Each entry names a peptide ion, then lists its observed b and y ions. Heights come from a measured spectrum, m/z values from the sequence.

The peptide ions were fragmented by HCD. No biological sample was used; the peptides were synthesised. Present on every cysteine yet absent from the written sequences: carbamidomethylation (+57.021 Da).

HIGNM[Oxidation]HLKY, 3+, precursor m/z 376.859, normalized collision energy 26
182.081	100	y_1
251.150	55	b_2
280.663	22	y_4++
310.176	21	y_2
353.658	24	b_6++
354.181	9	y_5++
410.200	28	b_7++
422.215	34	b_4
423.260	10	y_3
439.713	31	y_7++
474.248	34	b_8++
496.255	31	y_8++
560.319	19	y_4
569.250	28	b_5
878.419	9	y_7

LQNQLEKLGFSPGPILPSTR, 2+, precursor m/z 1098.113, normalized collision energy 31
175.119	11	y_1
242.150	25	b_2
356.193	9	b_3
460.251	58	y_4
484.251	26	b_4
573.336	17	y_5
597.336	12	b_5
726.378	12	b_6
735.427	9	y_14++
920.520	14	y_17++
937.547	60	y_9
967.557	42	b_8
977.541	22	y_18++
1024.579	45	y_10
1171.647	18	y_11
1228.668	100	y_12
1258.679	11	b_11
1341.753	54	y_13
1469.848	45	y_14
1598.890	28	y_15
1735.974	8	b_16

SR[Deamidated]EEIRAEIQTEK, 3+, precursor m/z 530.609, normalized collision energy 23
245.124	5	b_2
374.167	1	b_3
487.767	4	y_8++
505.262	2	y_4
544.309	11	y_9++
608.830	15	y_10++
618.346	2	y_5
673.352	100	y_11++

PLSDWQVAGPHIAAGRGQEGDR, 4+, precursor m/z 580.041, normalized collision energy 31
175.119	18	y_1
211.144	27	b_2
298.176	6	b_3
413.203	9	b_4
455.232	12	y_13+++
473.228	3	y_9++
474.240	9	y_14+++
497.919	9	y_15+++
508.747	15	y_10++
530.941	6	y_16+++
565.289	21	y_11++
573.628	18	y_17+++
594.793	3	b_11++
633.819	6	y_12++
635.654	15	y_18+++
673.996	6	y_19+++
682.345	24	y_13++
703.007	27	y_20+++
710.856	55	y_14++
722.373	6	b_14++
740.702	9	y_21+++
746.374	100	y_15++
795.908	52	y_16++
859.938	24	y_17++
952.977	3	y_18++

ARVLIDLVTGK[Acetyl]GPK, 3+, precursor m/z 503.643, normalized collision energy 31
244.166	5	y_2
301.187	16	y_3
315.184	7	y_6++
327.214	1	b_3
334.708	4	b_6++
364.719	2	y_7++
391.250	2	b_7++
440.298	12	b_4
471.293	7	y_4
491.308	3	b_9++
528.314	30	y_5
553.382	7	b_5
629.362	100	y_6
668.409	88	b_6
728.430	21	y_7
781.493	64	b_7
841.514	2	y_8
880.561	9	b_8
956.541	2	y_9

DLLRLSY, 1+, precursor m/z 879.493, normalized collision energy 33
182.081	8	y_1
229.118	100	b_2
269.113	12	y_2
342.202	21	b_3
498.303	23	b_4
611.388	32	b_5
651.382	9	y_5
698.420	41	b_6

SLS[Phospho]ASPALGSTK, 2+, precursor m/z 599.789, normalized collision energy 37
147.113	59	y_1
201.123	34	b_2
248.160	18	y_2
335.193	14	y_3
337.198	14	y_7++
368.122	8	b_3
392.214	47	y_4
505.298	41	y_5
576.335	22	y_6
673.388	100	y_7
760.420	42	y_8
831.457	11	y_9
998.455	8	y_10

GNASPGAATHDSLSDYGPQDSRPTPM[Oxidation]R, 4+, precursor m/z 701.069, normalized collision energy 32
172.072	62	b_2
175.119	7	y_1
243.109	30	b_3
330.141	14	b_4
400.865	1	y_10+++
419.207	1	y_3
430.724	30	y_7++
600.793	8	y_10++
617.308	3	y_5
629.304	11	y_11++
692.313	16	y_18+++
710.836	29	y_12++
725.996	5	y_19+++
749.675	5	y_20+++
761.340	1	b_23+++
768.349	10	y_13++
773.354	5	y_21+++
792.361	18	y_22+++
811.865	16	y_14++
824.712	100	y_23+++
827.374	3	b_25+++
853.722	22	y_24+++
860.441	4	y_7
868.407	4	y_15++
877.401	5	y_25+++
911.923	11	y_16++
969.437	11	y_17++
1037.966	10	y_18++
1088.490	7	y_19++
1124.008	1	y_20++
1159.527	1	y_21++